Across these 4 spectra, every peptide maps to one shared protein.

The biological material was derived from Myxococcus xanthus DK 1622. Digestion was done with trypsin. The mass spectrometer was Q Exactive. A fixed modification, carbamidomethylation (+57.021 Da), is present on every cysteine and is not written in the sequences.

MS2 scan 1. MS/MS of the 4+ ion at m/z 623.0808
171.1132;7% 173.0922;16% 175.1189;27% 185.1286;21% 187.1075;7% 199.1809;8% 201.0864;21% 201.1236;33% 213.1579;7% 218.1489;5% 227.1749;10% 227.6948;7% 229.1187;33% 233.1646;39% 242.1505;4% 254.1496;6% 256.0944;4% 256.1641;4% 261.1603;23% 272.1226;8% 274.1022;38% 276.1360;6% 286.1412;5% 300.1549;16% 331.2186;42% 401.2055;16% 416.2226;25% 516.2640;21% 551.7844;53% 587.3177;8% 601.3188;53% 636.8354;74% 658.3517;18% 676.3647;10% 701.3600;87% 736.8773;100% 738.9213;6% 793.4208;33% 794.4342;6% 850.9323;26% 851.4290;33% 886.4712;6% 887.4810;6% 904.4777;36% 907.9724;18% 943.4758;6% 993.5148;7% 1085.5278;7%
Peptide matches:
  LFGSVTALDIAEAVAAEGQSIDRR [almost certain]
Matched peaks:
171.11	int(AV)
173.09	int(TA)
175.12	y_1
185.13	int(AL)
187.11	int(SV)
201.09	int(AE)
201.12	int(VT)
229.12	int(LD)
233.16	a_2
242.15	int(AVA)
261.16	b_2
272.12	int(AEA)
300.15	int(ALD)
331.22	y_2
401.21	int(TALD)
416.22	y_7^2
516.26	y_9^2
551.78	y_10^2
587.32	b_6-18
601.32	y_11^2
636.84	y_12^2
658.35	b_7-18
676.36	b_7
701.36	y_13^2
736.88	y_14^2
793.42	y_15^2
850.93	y_16^2
851.43	y_16^2 M+1
886.47	b_9-18
887.48	b_9-18 M+1
904.48	b_9
993.51	y_19^2
1085.53	y_10-17

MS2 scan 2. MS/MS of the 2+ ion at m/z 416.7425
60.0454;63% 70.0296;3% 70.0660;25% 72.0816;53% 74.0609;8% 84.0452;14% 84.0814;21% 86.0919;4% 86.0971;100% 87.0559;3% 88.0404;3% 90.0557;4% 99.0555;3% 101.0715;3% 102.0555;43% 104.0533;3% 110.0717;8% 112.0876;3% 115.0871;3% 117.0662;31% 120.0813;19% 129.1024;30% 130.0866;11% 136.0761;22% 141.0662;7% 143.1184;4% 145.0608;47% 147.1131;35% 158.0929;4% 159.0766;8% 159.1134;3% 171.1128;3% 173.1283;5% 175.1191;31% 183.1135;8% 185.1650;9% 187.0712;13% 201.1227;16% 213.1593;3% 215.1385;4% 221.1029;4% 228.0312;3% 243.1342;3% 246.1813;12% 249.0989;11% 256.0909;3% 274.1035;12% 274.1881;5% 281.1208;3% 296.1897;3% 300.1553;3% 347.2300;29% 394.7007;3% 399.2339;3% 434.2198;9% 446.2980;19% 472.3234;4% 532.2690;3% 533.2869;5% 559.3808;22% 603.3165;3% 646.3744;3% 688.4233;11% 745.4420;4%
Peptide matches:
  SGELVTVK [almost certain]
Matched peaks:
60.05	a_1
72.08	imm. V
74.06	imm. T
84.05	imm. E-18
84.08	imm. K-17
86.10	imm. L/I
102.06	imm. E
117.07	a_2
129.10	y_1-18
130.09	y_1-17
145.06	b_2
147.11	y_1
159.08	int(GE-28)
173.13	int(VT-28)
183.11	int(VT-18)
185.17	int(LV-28)
187.07	int(GE)
201.12	int(VT)
213.16	int(LV)
215.14	y_4-17^2
243.13	int(EL)
246.18	y_2
256.09	b_3-18
274.10	b_3
300.16	int(GEL)
347.23	y_3
446.30	y_4
559.38	y_5
688.42	y_6
745.44	y_7

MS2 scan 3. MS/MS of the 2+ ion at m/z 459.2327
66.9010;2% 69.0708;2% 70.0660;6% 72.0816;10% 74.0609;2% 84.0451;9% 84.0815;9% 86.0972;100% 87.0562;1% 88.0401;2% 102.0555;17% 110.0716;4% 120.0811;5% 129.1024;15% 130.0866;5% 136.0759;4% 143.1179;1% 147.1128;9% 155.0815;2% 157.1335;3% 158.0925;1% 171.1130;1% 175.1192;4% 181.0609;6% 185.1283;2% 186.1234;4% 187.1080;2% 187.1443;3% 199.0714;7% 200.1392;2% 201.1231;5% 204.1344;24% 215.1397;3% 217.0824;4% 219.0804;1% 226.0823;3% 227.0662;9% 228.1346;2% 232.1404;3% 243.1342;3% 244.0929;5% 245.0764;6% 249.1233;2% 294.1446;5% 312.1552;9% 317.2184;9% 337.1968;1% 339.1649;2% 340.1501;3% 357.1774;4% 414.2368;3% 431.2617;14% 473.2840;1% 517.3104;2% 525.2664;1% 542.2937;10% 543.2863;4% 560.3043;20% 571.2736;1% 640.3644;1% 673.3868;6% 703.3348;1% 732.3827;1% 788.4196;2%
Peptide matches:
  EDIENLGK [almost certain]
Matched peaks:
84.05	imm. E-18
84.08	imm. K-17
86.10	imm. L/I
87.06	imm. N
88.04	imm. D
102.06	a_1
129.10	y_1-18
130.09	y_1-17
143.12	int(LG-28)
147.11	y_1
171.11	int(LG)
186.12	y_2-18
187.11	y_2-17
200.14	int(NL-28)
204.13	y_2
215.14	int(IE-28)
217.08	a_2
226.08	int(EN-18)
227.07	b_2-18
228.13	int(NL)
243.13	int(IE)
244.09	int(EN)
245.08	b_2
317.22	y_3
337.20	y_6^2
339.16	int(IEN-18)
340.15	b_3-18
357.18	int(IEN)
414.24	y_4-17
431.26	y_4
542.29	y_5-18
560.30	y_5
673.39	y_6
788.42	y_7

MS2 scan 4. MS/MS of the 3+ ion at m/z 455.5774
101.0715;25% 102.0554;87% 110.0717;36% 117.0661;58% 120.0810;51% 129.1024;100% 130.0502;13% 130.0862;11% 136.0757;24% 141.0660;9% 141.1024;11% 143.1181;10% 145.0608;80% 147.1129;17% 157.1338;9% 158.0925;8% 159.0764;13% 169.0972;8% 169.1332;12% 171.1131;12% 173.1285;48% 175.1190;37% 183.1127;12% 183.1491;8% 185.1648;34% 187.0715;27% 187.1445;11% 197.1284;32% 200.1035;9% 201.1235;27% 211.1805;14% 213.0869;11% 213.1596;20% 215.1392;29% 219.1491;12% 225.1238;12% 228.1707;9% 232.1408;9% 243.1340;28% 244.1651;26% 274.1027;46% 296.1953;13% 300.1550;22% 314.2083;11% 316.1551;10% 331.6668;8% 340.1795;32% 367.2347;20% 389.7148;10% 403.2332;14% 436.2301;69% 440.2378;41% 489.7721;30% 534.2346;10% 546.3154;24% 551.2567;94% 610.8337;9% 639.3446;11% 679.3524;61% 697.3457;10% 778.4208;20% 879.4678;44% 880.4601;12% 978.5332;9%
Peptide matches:
  SGELVTVKDGFGR [almost certain]
Matched peaks:
102.06	imm. E
117.07	a_2
120.08	imm. F
145.06	b_2
158.09	y_1-17
159.08	int(GE-28)
173.13	int(VT-28)
175.12	y_1
183.11	int(VT-18)
185.16	int(LV-28)
187.07	int(GE)
201.12	int(VT)
213.16	int(LV)
215.14	int(EL-28)
225.12	int(EL-18)
228.17	int(VK)
232.14	y_2
243.13	int(EL)
274.10	b_3
296.20	int(LVT-18)
300.16	int(GEL)
314.21	int(LVT)
331.67	y_6-17^2
340.18	y_6^2
389.71	y_7^2
436.23	y_4
440.24	y_8^2
489.77	y_9^2
534.23	y_5-17
546.32	y_10^2
551.26	y_5
610.83	y_11^2
639.34	y_12^2
679.35	y_6
778.42	y_7
879.47	y_8
978.53	y_9

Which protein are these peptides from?
Large ribosomal subunit protein bL9 (rplI, Q1D289).

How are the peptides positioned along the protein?
EDIENLGK (7-14), SGELVTVK (15-22), SGELVTVKDGFGR (15-27), LFGSVTALDIAEAVAAEGQSIDRR (89-112).

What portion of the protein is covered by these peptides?
Covered residues: 45/147 (31%).